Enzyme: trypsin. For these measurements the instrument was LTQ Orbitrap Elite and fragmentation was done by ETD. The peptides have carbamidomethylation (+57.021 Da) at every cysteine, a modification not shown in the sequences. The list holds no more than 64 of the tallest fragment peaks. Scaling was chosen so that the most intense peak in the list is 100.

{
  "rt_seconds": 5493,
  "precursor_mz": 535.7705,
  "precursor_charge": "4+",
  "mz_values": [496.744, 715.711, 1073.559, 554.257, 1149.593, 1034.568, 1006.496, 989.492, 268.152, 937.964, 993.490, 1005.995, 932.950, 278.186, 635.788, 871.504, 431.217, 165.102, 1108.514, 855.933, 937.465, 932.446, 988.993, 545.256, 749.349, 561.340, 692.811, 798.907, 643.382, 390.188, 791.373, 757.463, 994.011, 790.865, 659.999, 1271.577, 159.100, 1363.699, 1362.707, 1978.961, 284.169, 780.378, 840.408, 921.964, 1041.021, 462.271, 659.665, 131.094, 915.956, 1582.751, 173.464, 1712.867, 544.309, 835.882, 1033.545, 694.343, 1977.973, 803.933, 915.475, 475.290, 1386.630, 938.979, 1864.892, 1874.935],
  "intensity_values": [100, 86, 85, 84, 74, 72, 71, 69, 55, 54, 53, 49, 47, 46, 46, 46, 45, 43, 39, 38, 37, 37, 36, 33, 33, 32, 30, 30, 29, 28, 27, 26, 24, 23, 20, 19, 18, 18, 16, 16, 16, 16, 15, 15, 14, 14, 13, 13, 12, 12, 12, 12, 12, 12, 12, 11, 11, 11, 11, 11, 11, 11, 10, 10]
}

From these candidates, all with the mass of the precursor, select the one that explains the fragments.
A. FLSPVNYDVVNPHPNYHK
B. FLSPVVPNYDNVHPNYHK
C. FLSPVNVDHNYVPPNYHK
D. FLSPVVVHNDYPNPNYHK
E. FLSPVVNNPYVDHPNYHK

Answer: B
For the c and z ions, the match counts are 19 for A, 27 for B, 17 for C, 17 for D and 19 for E.

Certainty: very high
What each peak is: 131.094 z1 | 165.102 c1 | 268.152 z2 | 278.186 c2 | 284.169 y2 | 390.188 z6++ | 431.217 z3 | 462.271 c4 | 496.744 z8++ | 545.256 z4 | 554.257 z9++ | 561.340 c5 | 635.788 z10++ | 659.665 z17+++ | 659.999 z17+++ isotope | 692.811 z11++ | 757.463 c7 | 780.378 z6+H | 790.865 z13++ | 791.373 z13++ isotope | 798.907 c14++ | 840.408 z14++ | 855.933 c15++ | 871.504 c8 | 932.446 z16++ | 932.950 z16++ isotope | 937.465 c16++ | 937.964 c16++ isotope | 988.993 z17++ | 989.492 z17++ isotope | 993.490 z8+H | 1005.995 c17++ | 1006.496 c17++ isotope | 1034.568 c9 | 1108.514 z9+H | 1149.593 c10 | 1271.577 z10+H | 1362.707 c12 | 1363.699 c12 isotope | 1864.892 z16+H | 1977.973 z17+H | 1978.961 z17+H isotope